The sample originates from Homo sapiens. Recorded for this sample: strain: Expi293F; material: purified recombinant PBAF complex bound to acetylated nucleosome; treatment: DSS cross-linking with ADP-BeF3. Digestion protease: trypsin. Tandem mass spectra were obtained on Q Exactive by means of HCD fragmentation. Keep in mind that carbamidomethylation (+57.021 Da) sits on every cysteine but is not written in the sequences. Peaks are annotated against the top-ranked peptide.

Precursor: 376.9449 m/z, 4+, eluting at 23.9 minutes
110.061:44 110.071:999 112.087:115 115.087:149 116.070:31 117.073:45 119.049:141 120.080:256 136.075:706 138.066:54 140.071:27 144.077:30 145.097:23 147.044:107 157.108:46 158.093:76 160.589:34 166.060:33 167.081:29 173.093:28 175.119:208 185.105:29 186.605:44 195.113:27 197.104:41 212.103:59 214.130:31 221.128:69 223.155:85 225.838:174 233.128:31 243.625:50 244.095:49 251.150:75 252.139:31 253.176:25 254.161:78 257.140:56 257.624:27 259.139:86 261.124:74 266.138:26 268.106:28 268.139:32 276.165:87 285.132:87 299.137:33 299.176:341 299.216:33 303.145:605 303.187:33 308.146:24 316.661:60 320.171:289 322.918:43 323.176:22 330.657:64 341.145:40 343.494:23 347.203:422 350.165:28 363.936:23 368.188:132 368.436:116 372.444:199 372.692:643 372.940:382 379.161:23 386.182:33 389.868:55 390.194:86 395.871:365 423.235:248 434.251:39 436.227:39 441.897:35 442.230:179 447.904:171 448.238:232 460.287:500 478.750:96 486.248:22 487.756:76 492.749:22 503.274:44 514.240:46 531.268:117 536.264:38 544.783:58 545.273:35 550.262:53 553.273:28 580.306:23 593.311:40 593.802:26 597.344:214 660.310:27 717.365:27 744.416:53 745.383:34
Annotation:
110.071 imm(H)
112.087 imm(R-NH3)
120.080 imm(F)
136.075 imm(Y)
145.097 internal AT-CO
157.108 y1-H2O
158.093 y1-NH3
160.589 b2++
173.093 internal AT
175.119 y1
212.103 internal PN
223.155 internal HL-CO
251.150 internal HL
254.161 internal RP
257.140 internal FH-CO
257.624 b4-NH3++
259.139 y2-NH3
266.138 b4++
276.165 y2
285.132 internal FH
299.176 y5++
303.145 b2-NH3
320.171 b2
330.657 b5++
341.145 internal PNE
347.203 y3
372.444 p-H2O++++
372.692 p-NH3++++
372.940 p-NH3++++ 13C
386.182 internal TFH
395.871 y10+++
423.235 y7++
447.904 y11+++
448.238 y11+++ 13C
460.287 y4
478.750 y8-H2O++
487.756 y8++
503.274 a4
514.240 b4-NH3
531.268 b4
536.264 y9-NH3++
544.783 y9++
593.311 y10++
597.344 y5
660.310 b5
744.416 y6
Matches:
* YRPNETFHLATR - secure, 99%
Modified residues: none
Matched intensity: 76%
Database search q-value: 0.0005
From protein: Protein polybromo-1 (PBRM1, Q86U86)
Protein's organism: Homo sapiens